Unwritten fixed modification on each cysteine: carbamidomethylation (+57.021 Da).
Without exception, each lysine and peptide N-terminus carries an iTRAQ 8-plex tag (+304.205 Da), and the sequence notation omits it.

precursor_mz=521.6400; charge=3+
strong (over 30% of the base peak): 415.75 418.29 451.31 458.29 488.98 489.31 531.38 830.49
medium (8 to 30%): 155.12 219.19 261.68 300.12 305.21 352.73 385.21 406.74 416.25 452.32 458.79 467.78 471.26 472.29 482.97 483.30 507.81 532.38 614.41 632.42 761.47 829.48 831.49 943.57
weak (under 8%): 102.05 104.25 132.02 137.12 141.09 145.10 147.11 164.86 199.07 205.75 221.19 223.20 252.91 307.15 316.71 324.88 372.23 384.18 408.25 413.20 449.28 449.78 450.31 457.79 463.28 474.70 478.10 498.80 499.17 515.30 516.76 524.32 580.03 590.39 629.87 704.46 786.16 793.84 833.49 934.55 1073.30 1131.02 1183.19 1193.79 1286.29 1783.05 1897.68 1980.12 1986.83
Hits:
#1 FPVIVAT(ph)K, probability 0.99
Chemical formula: C57[13C]14H120N15[15N]2O19P | Mass error: -7.2 ppm | Explained intensity: 38% | Neutral mass: 1561.898 Da
Ions assigned:
y1 451.31
y5++ 458.29
b2-H2O 531.38
prec-H3PO4+++ 488.98
y2 632.42
b4 761.47
y2-H2O 614.41
b2-H2O 13C 532.38
y6++ or b7-H3PO4++ 507.81
y5-H2O++ 449.28
y2++ 316.71
y4-H3PO4 704.46
b4-H2O++ 372.23
y6-H2O++ 498.80

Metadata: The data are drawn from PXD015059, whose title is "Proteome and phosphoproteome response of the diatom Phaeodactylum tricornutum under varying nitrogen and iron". The biological material was derived from Phaeodactylum tricornutum. Experimental condition: material: cells; fraction: fraction 3. Instrument | LTQ Orbitrap Velos. The fragment scans are low resolution (about ±0.5 m/z).